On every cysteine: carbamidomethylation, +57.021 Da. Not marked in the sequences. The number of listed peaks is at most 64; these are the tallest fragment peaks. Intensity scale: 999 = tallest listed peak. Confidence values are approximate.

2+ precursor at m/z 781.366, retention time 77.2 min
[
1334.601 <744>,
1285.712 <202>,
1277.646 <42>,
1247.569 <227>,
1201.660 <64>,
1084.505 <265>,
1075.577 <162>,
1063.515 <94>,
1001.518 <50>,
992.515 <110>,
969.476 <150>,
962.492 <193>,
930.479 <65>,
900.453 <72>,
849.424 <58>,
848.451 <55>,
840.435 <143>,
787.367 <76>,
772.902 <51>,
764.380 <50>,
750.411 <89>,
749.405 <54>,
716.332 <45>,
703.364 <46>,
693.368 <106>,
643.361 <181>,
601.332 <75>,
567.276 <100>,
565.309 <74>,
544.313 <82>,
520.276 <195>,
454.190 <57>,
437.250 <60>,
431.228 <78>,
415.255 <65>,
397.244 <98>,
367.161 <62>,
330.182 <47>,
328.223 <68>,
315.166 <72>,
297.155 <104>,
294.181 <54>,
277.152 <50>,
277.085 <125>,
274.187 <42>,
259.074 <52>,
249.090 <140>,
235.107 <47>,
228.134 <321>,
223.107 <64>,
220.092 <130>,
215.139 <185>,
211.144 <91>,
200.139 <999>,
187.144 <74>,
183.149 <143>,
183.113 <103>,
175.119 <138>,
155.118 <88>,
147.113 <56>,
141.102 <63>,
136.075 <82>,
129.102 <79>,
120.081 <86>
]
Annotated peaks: 175.119 [y(1) +R]; 274.187 [y(2) +V]; 437.250 [y(3) +Y]; 565.309 [y(4) +Q]; 693.368 [y(5) +Q]; 840.435 [y(6) +F]; 969.476 [y(7) +E]; 1084.505 [y(8) +D]; 1247.569 [y(9) +Y]; 1334.601 [y(10) +S]; 228.134 [b(2) +NI]; 315.166 [b(3) +S]; 297.155 [b(3)-H2O]; 200.139 [a(2)]; 120.081 [Imm-F]; 136.075 [Imm-Y]
Sequences that fit:
#1 NISYDEFQQYVR [99%]
Formula: C70H100N18O23; Calculated monoisotopic mass: 1560.7209 Da; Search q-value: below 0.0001; Observed mass: 1560.717 Da; Order not fixed by the main ion series: N1-I2
Likely also present: M[+15.9949]EPIINSQLPEFK, 2+, precursor 781.41. Ions: 147.113 [y(1)]; 277.085 [b(2)]; 294.181 [y(2)]; 520.276 [y(4)]; 848.451 [y(7)]; 962.492 [y(8)]; 1075.577 [y(9)]; 1285.712 [y(11)]

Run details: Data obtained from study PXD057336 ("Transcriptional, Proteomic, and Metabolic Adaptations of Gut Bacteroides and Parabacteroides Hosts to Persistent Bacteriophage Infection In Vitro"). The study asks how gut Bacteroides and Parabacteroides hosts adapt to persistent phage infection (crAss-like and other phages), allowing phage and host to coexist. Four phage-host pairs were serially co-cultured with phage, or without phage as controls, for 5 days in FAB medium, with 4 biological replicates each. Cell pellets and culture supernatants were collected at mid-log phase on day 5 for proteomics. Digestion was done with trypsin. Setup: Orbitrap Exploris 480, HCD.